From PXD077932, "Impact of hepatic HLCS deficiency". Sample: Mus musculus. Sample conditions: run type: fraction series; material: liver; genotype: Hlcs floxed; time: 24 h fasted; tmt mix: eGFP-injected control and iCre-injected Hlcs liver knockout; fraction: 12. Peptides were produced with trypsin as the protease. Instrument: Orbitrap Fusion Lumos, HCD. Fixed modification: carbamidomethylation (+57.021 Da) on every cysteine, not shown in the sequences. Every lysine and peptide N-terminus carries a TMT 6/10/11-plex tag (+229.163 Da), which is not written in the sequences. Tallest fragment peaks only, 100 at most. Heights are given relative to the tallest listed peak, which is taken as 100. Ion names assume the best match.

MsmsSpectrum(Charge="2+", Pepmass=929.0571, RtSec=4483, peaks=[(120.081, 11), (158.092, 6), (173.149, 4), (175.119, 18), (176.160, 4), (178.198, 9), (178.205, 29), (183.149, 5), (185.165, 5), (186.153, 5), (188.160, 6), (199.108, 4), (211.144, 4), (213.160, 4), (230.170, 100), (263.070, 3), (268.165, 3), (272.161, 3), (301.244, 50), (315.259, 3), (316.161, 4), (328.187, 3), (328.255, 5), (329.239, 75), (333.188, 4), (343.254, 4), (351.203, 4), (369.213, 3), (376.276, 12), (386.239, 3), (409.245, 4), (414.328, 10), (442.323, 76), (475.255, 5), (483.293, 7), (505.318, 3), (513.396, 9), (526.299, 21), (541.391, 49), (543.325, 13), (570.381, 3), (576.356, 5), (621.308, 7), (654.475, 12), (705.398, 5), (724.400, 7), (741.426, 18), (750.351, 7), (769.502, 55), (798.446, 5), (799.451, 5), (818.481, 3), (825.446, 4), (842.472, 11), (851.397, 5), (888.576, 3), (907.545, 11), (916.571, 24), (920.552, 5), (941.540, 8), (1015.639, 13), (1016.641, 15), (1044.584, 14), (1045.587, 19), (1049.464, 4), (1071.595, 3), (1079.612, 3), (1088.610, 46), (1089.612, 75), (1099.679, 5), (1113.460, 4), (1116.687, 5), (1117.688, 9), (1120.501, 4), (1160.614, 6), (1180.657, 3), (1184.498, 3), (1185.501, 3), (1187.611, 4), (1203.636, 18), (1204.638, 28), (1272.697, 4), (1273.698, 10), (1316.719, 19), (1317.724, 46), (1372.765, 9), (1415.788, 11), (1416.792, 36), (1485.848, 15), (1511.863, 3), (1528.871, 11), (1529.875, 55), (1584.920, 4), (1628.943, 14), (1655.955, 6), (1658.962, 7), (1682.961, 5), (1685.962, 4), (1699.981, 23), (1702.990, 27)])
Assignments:
ion	m/z
Imm-F	120.08
y1-NH3	158.09
y1	175.12
internal PL-CO	183.15
internal LV-CO	185.17
internal TP	199.11
internal PL	211.14
internal LV	213.16
cleaved tag	230.17
internal PLG	268.17
internal LGT	272.16
a1	301.24
y3-NH3	316.16
internal VLD	328.19
b1	329.24
y3	333.19
internal TPLG	369.21
internal PTPL	409.25
a2	414.33
b2	442.32
internal VLDF	475.26
a3	513.40
y5-NH3	526.30
b3	541.39
y5	543.33
b4	654.48
y7-NH3	724.40
y7	741.43
b5	769.50
y8-NH3	825.45
y8	842.47
a6	888.58
b6	916.57
y9	941.54
b7	1015.64
b7+i	1016.64
y10	1088.61
b8	1116.69
y11	1203.64
y12	1316.72
y13	1415.79
y14	1528.87
Proposed sequence: VLVLDFVTPTPLGTR
Confidence: 99%
Calculated monoisotopic mass: 1856.0974 Da
Backbone bonds with an ion: 11 of 14